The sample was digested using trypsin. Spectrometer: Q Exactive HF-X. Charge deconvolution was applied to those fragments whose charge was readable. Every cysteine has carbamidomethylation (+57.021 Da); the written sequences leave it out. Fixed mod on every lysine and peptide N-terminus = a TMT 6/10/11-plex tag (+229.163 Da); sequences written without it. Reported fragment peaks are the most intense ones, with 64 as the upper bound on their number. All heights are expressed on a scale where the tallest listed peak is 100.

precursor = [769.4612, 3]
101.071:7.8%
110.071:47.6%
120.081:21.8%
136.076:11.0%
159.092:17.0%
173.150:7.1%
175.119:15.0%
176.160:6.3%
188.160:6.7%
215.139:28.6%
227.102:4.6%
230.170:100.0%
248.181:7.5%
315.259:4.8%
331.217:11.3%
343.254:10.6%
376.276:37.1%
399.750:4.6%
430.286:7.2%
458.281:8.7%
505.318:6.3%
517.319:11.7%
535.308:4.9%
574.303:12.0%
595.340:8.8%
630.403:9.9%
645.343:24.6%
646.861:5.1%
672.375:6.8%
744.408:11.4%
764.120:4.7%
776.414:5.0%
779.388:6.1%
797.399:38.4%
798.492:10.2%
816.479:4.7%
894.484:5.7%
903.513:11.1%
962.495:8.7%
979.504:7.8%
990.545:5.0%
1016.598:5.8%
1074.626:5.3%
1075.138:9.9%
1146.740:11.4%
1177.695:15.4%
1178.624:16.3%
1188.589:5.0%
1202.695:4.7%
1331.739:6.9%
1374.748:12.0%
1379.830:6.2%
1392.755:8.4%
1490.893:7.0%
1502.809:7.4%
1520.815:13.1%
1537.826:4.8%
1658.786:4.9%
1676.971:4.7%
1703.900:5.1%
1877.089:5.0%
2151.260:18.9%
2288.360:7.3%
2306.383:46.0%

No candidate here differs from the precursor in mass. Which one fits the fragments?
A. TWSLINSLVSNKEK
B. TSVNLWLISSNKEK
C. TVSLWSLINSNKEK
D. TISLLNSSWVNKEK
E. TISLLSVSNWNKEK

Answer C: TVSLWSLINSNKEK. How many b and y ions match? 3 for A, 4 for B, 13 for C, 3 for D and 3 for E.

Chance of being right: 0.99
Interpreted peaks: {"y1 +K": 376.28, "y2 +E": 505.32, "y6": 1177.70, "y9 +SLI": 1490.89, "y10 +W": 1676.97, "y12 +SL": 1877.09, "b1 +T": 331.22, "b2 +V": 430.29, "b3 +S": 517.32, "b4 +L": 630.40, "b5 +W": 816.48, "b6 +S": 903.51, "b7 +L": 1016.60, "prec": 2306.38, "imm(W)": 159.09, "cleaved tag": 230.17}